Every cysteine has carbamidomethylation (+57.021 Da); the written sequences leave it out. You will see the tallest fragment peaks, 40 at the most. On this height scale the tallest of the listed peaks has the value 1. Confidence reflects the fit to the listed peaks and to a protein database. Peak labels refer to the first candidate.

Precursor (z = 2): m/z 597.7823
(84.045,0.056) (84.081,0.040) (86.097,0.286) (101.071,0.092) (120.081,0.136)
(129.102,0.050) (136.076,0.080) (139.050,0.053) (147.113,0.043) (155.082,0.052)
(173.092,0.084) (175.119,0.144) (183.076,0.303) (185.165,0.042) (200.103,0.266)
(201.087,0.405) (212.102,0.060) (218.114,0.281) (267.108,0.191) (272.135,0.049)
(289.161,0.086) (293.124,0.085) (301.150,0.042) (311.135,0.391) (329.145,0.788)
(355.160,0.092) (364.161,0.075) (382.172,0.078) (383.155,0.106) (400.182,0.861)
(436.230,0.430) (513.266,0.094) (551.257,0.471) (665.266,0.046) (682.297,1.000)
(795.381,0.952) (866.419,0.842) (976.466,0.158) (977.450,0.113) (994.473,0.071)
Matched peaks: 84.045 imm Q-NH3; 86.097 imm L/I; 101.071 imm Q; 120.081 imm F; 173.092 a2; 175.119 y1; 183.076 b2-H2O; 200.103 internal-AQ; 201.087 b2; 272.135 y2-NH3; 289.161 y2; 301.150 a3; 311.135 b3-H2O; 329.145 b3; 382.172 b4-H2O; 383.155 b4-NH3; 400.182 b4; 436.230 y3; 513.266 b5; 551.257 y4; 665.266 y5-NH3; 682.297 y5; 795.381 y6; 866.419 y7; 976.466 y8-H2O; 977.450 y8-NH3; 994.473 y8
Putative peptide: (fo)-TAQALMDFNR [0.65]; or T(fo)AQALMDFNR [0.20]
Too few site-determining ions to place the modification firmly.
Neutral mass: 1193.550 Da

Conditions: organism=Arabidopsis thaliana. The sample: strain: Col-0; material: root; treatment: biotin 150 µM, 1 h; extract: streptavidin pull-down of biotinylated proteins. Enzyme used for proteolysis: trypsin. The instrument used was Q Exactive HF. Multiply charged fragments may be listed at their singly charged m/z, since the data were charge-deconvoluted.